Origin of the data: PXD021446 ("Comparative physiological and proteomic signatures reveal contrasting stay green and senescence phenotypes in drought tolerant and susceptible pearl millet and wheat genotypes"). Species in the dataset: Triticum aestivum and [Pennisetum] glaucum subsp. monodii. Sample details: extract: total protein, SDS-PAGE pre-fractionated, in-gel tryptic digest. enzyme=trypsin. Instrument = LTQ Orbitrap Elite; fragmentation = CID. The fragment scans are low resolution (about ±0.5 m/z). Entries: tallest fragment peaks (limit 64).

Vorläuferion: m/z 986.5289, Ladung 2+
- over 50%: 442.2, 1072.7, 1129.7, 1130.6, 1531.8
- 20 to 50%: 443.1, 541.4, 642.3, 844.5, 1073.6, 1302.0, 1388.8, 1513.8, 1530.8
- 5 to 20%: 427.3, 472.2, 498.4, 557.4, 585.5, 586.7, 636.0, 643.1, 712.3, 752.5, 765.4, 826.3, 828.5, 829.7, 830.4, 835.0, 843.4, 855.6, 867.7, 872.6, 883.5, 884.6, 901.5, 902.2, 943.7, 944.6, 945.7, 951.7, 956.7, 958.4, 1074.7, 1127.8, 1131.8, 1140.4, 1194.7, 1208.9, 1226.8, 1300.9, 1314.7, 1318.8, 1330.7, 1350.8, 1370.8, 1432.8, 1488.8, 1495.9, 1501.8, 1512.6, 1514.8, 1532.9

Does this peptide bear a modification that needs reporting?
Yes. Modification(s): carbamylation on K7.

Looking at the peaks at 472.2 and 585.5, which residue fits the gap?
That is a gap of 113.3, so it matches leucine or isoleucine (L/I) (residue mass 113.1).

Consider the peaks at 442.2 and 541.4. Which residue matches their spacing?
gap=99.2; residue=valine (V); residue mass=99.1

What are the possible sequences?
DAVWLSK[+43.0058]GPFWTVPLGR (90%)

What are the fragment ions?
y4 at 442.2, y10 at 1129.7, y10 13C at 1130.6, y9 at 1072.7, b13 at 1530.8, y9 13C at 1073.6, y6 at 642.3, y5 at 541.4, b13-NH3 at 1513.8, y4 13C at 443.1, y7 at 828.5, y11 at 1300.9, b13-NH3 13C at 1514.8, y12-NH3 at 1370.8, b8-NH3 at 883.5, y6 13C at 643.1, b5 at 585.5, b11 at 1330.7, b7 at 843.4, a5 at 557.4, b8-NH3 13C at 884.6, b7-NH3 at 826.3, y14-H2O^2+ at 835.0, b4 at 472.2, a8 at 872.6